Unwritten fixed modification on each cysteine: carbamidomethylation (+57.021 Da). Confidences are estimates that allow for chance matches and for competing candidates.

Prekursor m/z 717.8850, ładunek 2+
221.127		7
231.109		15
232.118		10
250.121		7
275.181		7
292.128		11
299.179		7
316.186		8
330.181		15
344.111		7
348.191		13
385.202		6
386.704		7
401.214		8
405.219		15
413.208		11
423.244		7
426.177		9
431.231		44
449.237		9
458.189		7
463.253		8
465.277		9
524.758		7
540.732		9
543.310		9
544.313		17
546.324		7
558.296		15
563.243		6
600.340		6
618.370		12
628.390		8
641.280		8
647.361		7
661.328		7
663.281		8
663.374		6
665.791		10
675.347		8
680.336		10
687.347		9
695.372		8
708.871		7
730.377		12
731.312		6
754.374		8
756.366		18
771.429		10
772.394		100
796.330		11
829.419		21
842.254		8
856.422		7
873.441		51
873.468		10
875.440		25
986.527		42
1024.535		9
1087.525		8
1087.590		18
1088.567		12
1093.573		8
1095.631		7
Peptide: SLFTITPGSEQVR (0.90)
Modifications: none | Molecular formula: C63H103N17O21 | Share of listed intensity explained: 45% | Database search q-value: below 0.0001 | Source protein: Aconitate hydratase, mitochondrial (SPAC24C9.06c, O13966) | Location: 419-431 | Protein's organism: Schizosaccharomyces pombe | Precursor neutral mass: 1433.755 Da | Order not shown by the fragments: S1-F3, G8-R13
What each peak is: 675.35: y6; 772.39: y7; 386.70: y7++; 873.44: y8; 986.53: y9; 1087.59: y10; 348.19: b3; 449.24: b4; 663.37: b6; 754.37: y7-H2O; 856.42: y8-NH3; 330.18: b3-H2O; 431.23: b4-H2O; 544.31: b5-H2O; 708.87: p-H2O++; 316.19: internal TIT; 463.25: internal FTIT

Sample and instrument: The sample was sourced from Schizosaccharomyces pombe 927. Experimental condition: material: mitochondria; extract: anti-cMyc immunoprecipitate. Proteolytic enzyme: trypsin. The instrument in this experiment was timsTOF Pro.